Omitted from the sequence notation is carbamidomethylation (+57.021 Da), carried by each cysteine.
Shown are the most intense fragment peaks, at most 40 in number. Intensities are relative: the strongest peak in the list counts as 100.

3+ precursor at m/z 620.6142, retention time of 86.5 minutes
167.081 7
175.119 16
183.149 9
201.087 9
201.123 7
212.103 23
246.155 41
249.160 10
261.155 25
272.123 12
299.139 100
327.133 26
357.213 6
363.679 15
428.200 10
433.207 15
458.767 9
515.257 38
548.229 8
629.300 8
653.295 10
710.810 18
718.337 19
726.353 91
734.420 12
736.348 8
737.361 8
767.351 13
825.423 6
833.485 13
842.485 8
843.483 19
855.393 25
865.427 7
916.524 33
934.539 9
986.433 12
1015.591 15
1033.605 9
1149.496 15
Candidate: YYLN[Deamidated]GVYMHVADGDGGK, probability 99%
Modified residues: deamidation on N4 | Bonds covered: 10 of 16 | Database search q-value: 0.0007 | Protein match: Beta sliding clamp (dnaN, Q5LWV3) | Species: Ruegeria pomeroyi | Neutral mass: 1858.821 Da
Peak annotations:
- a_2, 299.139
- b_2, 327.133
- y_3, 261.155
- y_9, 855.393
- y_8, 718.337
- y_14++, 710.810
- y_5, 433.207
- y_11, 1149.496
- y_15++, 767.351
- y_10, 986.433
- int N[Deamidated]GV, 272.123
- y_9++, 428.200
- y_13++, 653.295
- y_6, 548.229

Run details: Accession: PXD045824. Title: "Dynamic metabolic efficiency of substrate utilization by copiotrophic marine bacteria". The study's record names Alteromonas macleodii and Ruegeria pomeroyi DSS-3. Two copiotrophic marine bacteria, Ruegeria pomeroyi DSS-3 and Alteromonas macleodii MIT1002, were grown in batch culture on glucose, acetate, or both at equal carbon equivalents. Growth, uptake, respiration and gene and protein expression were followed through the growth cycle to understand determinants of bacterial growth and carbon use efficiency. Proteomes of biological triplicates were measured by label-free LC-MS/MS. Recorded for this sample: strain: DSS-3; material: cells; medium: acetate. Cleavage enzyme: trypsin. Acquisition instrument: Orbitrap Fusion.